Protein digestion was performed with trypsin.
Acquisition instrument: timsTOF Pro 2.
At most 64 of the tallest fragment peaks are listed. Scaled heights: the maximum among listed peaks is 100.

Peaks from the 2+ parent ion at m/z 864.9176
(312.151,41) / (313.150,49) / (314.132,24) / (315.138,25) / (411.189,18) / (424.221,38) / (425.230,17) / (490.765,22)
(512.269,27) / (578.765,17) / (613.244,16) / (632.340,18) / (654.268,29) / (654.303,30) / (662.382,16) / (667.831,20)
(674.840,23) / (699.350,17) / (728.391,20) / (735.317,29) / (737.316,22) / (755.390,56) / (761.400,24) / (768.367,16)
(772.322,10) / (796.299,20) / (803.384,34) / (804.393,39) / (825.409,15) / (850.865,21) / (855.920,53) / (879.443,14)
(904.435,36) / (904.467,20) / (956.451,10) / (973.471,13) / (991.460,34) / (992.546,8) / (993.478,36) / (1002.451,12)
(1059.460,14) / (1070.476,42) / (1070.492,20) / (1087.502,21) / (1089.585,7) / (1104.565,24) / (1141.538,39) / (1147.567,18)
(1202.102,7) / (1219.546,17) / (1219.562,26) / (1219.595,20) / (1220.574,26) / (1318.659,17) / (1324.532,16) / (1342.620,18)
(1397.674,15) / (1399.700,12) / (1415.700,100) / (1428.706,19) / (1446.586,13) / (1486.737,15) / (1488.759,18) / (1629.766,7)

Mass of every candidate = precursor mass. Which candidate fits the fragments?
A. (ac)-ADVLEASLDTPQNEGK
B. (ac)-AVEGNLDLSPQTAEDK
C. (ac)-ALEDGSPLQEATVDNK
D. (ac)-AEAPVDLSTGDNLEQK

The peptide is (ac)-AEAPVDLSTGDNLEQK (D).

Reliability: 0.99
Peak labels:
ion	m/z
b3	314.132
b4	411.189
internal PVDLS	512.269
y13-H2O(2+)	699.350
y7	803.384
b8	825.409
precursor-H2O(2+)	855.920
y8	904.435
y9-H2O	973.471
y9	991.460
y10	1104.565
y11	1219.595
y12	1318.659
y13-H2O	1397.674
y13	1415.700
y14	1486.737